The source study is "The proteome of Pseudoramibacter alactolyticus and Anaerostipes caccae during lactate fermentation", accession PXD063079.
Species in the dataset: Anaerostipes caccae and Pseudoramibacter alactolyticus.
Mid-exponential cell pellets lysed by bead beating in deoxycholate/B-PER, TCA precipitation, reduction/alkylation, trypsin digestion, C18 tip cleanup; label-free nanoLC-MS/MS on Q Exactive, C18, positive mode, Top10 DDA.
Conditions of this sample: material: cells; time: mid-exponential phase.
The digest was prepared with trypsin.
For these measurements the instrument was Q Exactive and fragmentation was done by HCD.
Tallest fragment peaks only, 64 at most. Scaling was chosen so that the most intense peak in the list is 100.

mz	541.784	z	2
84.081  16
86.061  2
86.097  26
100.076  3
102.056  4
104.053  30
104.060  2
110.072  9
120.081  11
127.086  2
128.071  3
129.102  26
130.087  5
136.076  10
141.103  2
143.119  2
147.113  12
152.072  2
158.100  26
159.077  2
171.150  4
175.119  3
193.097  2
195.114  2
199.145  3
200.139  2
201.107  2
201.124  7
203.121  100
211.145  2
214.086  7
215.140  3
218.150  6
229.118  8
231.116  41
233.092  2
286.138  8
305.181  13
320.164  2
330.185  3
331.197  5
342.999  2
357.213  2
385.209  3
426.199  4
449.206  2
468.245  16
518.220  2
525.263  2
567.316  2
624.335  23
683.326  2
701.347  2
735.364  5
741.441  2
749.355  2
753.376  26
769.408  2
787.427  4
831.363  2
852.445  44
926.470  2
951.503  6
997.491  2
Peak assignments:
203.121 → a(2)
852.445 → y(8)
231.116 → b(2)
104.053 → imm(M)
753.376 → y(7)
129.102 → y(1)-H2O
624.335 → y(6)
84.081 → imm(K-NH3)
468.245 → y(4)
305.181 → y(3)
147.113 → y(1)
136.076 → imm(Y)
286.138 → int VEG
229.118 → int VE
201.124 → y(2)-NH3
218.150 → y(2)
130.087 → y(1)-NH3
735.364 → y(7)-H2O
171.150 → int VV-CO
102.056 → imm(E)
385.209 → int VVEG
199.145 → int VV
330.185 → b(3)
567.316 → y(5)
449.206 → int EGVY
159.077 → int SA
200.139 → y(2)-H2O
Top candidate: MVVEGVYSAK (confident)
Formula: C48H79N11O15S
Backbone bonds with an ion: 8 of 9